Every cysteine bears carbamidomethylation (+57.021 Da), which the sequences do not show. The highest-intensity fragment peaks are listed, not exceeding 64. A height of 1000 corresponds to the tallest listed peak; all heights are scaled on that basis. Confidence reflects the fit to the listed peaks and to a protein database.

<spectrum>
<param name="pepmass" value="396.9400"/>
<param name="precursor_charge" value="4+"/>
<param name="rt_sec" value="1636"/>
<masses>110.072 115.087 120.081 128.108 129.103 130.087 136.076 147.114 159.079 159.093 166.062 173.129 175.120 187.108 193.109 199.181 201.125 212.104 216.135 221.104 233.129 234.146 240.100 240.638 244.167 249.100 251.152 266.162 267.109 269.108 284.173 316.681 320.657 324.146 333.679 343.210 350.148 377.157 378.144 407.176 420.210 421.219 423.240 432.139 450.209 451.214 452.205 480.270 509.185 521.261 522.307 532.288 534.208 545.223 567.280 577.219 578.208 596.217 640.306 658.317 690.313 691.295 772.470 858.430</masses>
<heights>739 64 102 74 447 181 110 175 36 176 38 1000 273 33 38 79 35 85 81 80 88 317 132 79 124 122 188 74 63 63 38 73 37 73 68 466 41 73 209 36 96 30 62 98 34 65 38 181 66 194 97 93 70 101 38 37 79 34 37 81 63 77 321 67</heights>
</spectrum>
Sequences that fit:
1. SLQ(deam)EHMSIHTGESK, 98%
PTMs: deamidation on Q3
Chemical formula: C65H105N19O25S
Calculated mass: 1583.7250 Da
Precursor mass error: +3.7 ppm
Bond coverage: 7 of 13
Species: Homo sapiens
Residues the ladder does not order: S1-L2, Q3-M6, S7-I8, G11-E12
Peak annotations:
* 147.114 = y1
* 234.146 = y2
* 420.210 = y4
* 521.261 = y5
* 658.317 = y6
* 858.430 = y8
* 201.125 = b2
* 129.103 = y1-H2O
* 130.087 = y1-NH3
* 216.135 = y2-H2O
* 640.306 = y6-H2O
* 320.657 = y6-H2O²⁺
* 173.129 = a2
* 110.072 = immonium H

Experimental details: Species: Homo sapiens. Protease for the digest: trypsin. The spectra were recorded with HCD fragmentation.